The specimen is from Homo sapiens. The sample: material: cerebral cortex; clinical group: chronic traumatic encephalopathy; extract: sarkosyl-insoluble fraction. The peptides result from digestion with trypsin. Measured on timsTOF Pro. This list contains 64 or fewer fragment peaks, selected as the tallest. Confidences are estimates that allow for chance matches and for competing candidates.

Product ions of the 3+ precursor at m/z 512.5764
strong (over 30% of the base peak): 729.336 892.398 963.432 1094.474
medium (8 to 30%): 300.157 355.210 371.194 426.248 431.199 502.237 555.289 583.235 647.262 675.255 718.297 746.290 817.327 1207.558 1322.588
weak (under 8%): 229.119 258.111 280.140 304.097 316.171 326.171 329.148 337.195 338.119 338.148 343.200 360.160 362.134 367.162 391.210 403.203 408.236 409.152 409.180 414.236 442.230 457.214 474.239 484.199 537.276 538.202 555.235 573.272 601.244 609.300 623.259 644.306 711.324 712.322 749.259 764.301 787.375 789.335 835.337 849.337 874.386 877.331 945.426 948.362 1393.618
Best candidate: AAADLMAYC[+71.0371]EAHAK
Certainty: confident, 99%
Competing matches: none found
PTMs: propionamide on C9
Calculated monoisotopic mass: 1534.6908 Da
Error: +10.8 ppm
Matched intensity: 73%
Backbone bonds with an ion: 10 of 13
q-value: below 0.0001
From protein: Guanine nucleotide-binding protein G(I)/G(S)/G(O) subunit gamma-2 (GNG2, P59768)
Residues: 33-46
Measured neutral mass: 1534.707 Da
Peak assignments: 963.432 = y8; 892.398 = y7; 729.336 = y6; 1094.474 = y9; 555.289 = y5; 426.248 = y4; 355.210 = y3; 300.157 = ADL internal; 1207.558 = y10; 371.194 = AADL internal; 431.199 = ADLM internal; 1322.588 = y11; 258.111 = AAD internal; 573.272 = b6; 442.230 = b5; 360.160 = DLM internal; 414.236 = a5; 1393.618 = y12; 537.276 = y5-H2O; 329.148 = b4; 229.119 = DL internal; 711.324 = y6-H2O; 945.426 = y8-H2O; 338.148 = EAH internal; 280.140 = AHA internal; 316.171 = LMA internal; 409.180 = EAHA internal; 874.386 = y7-H2O; 338.119 = YC[+71.0371] internal; 408.236 = y4-H2O; 644.306 = b7; 304.097 = C[+71.0371]E internal; 409.152 = AYC[+71.0371] internal